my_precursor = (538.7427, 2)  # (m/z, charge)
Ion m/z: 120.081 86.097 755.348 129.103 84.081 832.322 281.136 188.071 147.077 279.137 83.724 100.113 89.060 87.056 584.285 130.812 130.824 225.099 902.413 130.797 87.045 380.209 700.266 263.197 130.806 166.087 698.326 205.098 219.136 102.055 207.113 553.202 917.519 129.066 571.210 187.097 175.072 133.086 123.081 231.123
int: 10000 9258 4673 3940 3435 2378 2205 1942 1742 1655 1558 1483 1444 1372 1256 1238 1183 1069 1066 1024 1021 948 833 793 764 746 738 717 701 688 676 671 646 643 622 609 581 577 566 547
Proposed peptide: SSFGNFDRF (99%)
Precursor error: -1.4 ppm; Explained intensity: 33%; Bonds covered: 5 of 8; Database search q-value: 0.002; From protein: SAM domain-containing protein SAMSN-1 (SAMSN1, Q9NSI8); Order not fixed by the main ion series: F6-R8
Ion assignments: 166.09 is y1; 584.29 is y4; 698.33 is y5; 755.35 is y6; 902.41 is y7; 175.07 is b2; 147.08 is a2; 87.06 is immonium N; 120.08 is immonium F

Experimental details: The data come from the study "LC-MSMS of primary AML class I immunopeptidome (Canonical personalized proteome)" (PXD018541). The sample was prepared from Homo sapiens. Conditions of this sample: material: leukemic blasts; clinical group: acute myeloid leukemia; extract: MHC class I peptides. Protease: none. Instrument for these spectra: Q Exactive HF.